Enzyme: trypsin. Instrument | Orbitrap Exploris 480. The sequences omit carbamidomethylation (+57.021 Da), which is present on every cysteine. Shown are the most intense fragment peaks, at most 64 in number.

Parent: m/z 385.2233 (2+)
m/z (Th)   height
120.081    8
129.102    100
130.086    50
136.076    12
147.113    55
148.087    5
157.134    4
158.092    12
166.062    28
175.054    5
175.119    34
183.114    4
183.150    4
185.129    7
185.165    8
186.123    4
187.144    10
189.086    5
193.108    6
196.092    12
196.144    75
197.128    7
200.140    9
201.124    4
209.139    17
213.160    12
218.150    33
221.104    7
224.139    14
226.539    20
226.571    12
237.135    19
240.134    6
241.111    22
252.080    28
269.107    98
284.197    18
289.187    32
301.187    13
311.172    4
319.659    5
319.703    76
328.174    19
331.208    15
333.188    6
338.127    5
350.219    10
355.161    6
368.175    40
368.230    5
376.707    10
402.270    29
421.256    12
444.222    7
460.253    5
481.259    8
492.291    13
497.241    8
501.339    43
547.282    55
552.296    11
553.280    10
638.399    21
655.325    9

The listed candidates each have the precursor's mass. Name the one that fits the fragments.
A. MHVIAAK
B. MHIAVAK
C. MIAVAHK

The answer is A.

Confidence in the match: 99%
Interpreted peaks: 129.10 [y1-H2O+]; 269.11 [b2+]; 319.70 [y6++]; 147.11 [y1+]; 130.09 [y1-NH3+]; 501.34 [y5+]; 368.18 [b3+]; 218.15 [y2+]; 289.19 [y3+]; 402.27 [y4+]; 241.11 [a2+]; 638.40 [y6+]; 237.14 [int(HV)]; 284.20 [int(VIA)]; 209.14 [int(HV-CO)]; 213.16 [int(VI)]; 421.26 [int(HVIA)]; 552.30 [b5+]; 376.71 [p-NH3++]; 350.22 [int(HVI)]; 200.14 [y2-H2O+]; 185.17 [int(VI-CO)]; 481.26 [b4+]; 185.13 [int(IA)]; 157.13 [int(IA-CO)]; 201.12 [y2-NH3+]